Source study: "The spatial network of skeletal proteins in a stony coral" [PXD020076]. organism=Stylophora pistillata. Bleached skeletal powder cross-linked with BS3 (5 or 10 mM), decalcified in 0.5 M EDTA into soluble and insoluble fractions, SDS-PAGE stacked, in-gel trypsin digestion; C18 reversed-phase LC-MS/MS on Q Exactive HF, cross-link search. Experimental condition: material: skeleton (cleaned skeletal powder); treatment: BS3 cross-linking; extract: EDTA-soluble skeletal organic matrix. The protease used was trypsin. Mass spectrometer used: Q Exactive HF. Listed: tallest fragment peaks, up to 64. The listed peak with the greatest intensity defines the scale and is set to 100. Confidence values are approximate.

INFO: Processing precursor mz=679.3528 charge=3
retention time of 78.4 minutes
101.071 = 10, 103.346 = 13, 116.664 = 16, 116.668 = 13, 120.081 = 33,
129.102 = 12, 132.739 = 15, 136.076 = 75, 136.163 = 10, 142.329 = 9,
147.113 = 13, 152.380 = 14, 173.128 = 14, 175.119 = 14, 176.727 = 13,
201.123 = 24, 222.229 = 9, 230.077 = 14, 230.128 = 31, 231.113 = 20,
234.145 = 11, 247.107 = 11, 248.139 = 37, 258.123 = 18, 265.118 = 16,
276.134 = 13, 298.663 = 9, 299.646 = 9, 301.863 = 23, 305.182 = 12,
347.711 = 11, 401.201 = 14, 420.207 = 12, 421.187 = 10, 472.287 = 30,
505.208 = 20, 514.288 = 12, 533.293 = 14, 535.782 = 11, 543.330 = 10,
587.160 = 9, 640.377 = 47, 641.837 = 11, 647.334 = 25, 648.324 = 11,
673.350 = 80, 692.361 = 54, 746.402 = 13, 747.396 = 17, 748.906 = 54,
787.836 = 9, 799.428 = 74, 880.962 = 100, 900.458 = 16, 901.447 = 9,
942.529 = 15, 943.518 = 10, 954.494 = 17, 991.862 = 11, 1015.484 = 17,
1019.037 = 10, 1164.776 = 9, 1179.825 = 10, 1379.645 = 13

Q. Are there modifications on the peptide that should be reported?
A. Yes, record deamidation on Q10.

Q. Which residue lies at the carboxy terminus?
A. Residue: arginine (R).

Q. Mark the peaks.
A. 101.071 -> a(1), 120.081 -> immonium F, 136.076 -> immonium Y, 173.128 -> internal-TV-CO, 175.119 -> y(1), 201.123 -> internal-TV, 247.107 -> internal-YT-H2O, 248.139 -> a(2), 258.123 -> b(2)-H2O, 265.118 -> internal-YT, 276.134 -> b(2), 421.187 -> b(3)-H2O, 472.287 -> y(4), 533.293 -> y(14)^3+, 640.377 -> y(6), 641.837 -> y(11)^2+, 673.350 -> precursor-H2O^3+, 692.361 -> y(12)^2+, 748.906 -> y(13)^2+, 799.428 -> y(14)^2+, 880.962 -> y(15)^2+, 954.494 -> y(16)^2+, 1379.645 -> b(11)-NH3

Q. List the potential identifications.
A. QFYTLTVREQ[Deamidated]EPAPLSR - fairly high, 95%